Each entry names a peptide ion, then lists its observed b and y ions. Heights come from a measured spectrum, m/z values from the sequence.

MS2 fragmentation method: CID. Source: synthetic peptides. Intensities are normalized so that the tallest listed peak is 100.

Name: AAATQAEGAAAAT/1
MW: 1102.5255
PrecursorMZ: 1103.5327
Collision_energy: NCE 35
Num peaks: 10
590.278 2 y7
643.305 7 b7
661.315 1 y8
700.326 7 b8
771.363 21 b9
789.374 2 y9
842.400 41 b10
890.421 1 y10
913.437 81 b11
984.474 100 b12

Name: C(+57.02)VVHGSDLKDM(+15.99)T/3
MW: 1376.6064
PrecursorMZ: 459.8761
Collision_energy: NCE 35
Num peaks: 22
248.620 10 b4^2
260.106 17 b2
277.131 7 b5^2
312.157 7 y5^2
320.647 10 b6^2
359.175 7 b3
369.671 21 y6^2
378.161 21 b7^2
382.128 10 y3
434.703 7 b8^2
441.697 100 y8^2
496.234 17 b4
510.223 28 y4
556.264 10 b10^2
559.761 62 y10^2
609.295 14 y11^2
623.307 14 y5
629.781 38 b11^2
640.287 7 b6
738.334 14 y6
755.314 7 b7
882.387 7 y8

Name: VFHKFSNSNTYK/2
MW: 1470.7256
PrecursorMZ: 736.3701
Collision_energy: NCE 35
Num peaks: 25
310.176 5 y2
363.674 1 y6^2
384.203 41 b3
411.224 4 y3
430.724 3 b7^2
512.298 25 b4
525.267 3 y4
531.262 4 b9^2
544.772 5 y9^2
581.786 5 b10^2
612.299 8 y5
613.302 98 y10^2
659.366 20 b5
663.317 8 b11^2
686.836 18 y11^2
746.398 2 b6
813.374 37 y7
860.441 12 b7
947.473 2 b8
960.442 100 y8
1061.516 7 b9
1088.537 51 y9
1162.564 5 b10
1225.596 6 y10
1325.627 2 b11

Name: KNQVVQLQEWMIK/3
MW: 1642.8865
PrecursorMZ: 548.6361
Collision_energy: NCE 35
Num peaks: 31
235.640 1 b4^2
243.145 3 b2
260.197 11 y2
285.174 16 b5^2
349.203 32 b6^2
353.683 3 y5^2
371.204 5 b3
391.237 20 y3
405.745 39 b7^2
417.713 10 y6^2
469.775 25 b8^2
470.272 42 b4
474.255 22 y7^2
534.296 21 b9^2
538.284 41 y8^2
569.341 47 b5
577.317 26 y4
587.818 14 y9^2
627.336 17 b10^2
637.352 5 y10^2
692.856 33 b11^2
697.399 38 b6
701.382 5 y11^2
706.359 51 y5
749.398 100 b12^2
758.403 2 y12^2
810.483 13 b7
834.418 51 y6
938.542 3 b8
947.502 28 y7
1075.560 9 y8

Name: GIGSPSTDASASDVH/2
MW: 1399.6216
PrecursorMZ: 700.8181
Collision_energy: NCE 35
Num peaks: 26
255.145 7 y2
315.166 8 b4
370.172 2 y3
401.172 3 y8^2
412.219 1 b5
457.204 4 y4
499.251 2 b6
528.241 4 y5
543.739 100 y11^2
587.255 16 y12^2
600.299 3 b7
615.273 24 y6
672.307 2 y14^2
686.310 9 y7
715.326 2 b8
786.363 2 b9
801.337 12 y8
873.395 1 b10
902.385 8 y9
944.432 1 b11
989.417 4 y10
1086.470 66 y11
1146.491 9 b13
1173.502 1 y12
1230.523 4 y13
1245.559 5 b14

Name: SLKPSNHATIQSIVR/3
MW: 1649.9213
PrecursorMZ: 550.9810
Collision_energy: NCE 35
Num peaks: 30
175.119 4 y1
201.123 7 b2
213.639 11 b4^2
274.187 5 y2
329.218 3 b3
358.227 1 y6^2
382.706 55 b7^2
387.271 4 y3
408.751 3 y7^2
418.225 47 b8^2
444.269 7 y8^2
468.749 19 b9^2
474.303 21 y4
512.799 8 y9^2
513.303 5 b5
525.291 9 b10^2
569.820 3 y10^2
589.320 13 b11^2
602.362 37 y5
613.336 4 y11^2
627.346 11 b6
632.836 5 b12^2
661.862 100 y12^2
689.378 3 b13^2
715.446 29 y6
725.910 60 y13^2
738.912 4 b14^2
764.405 8 b7
816.494 80 y7
887.531 23 y8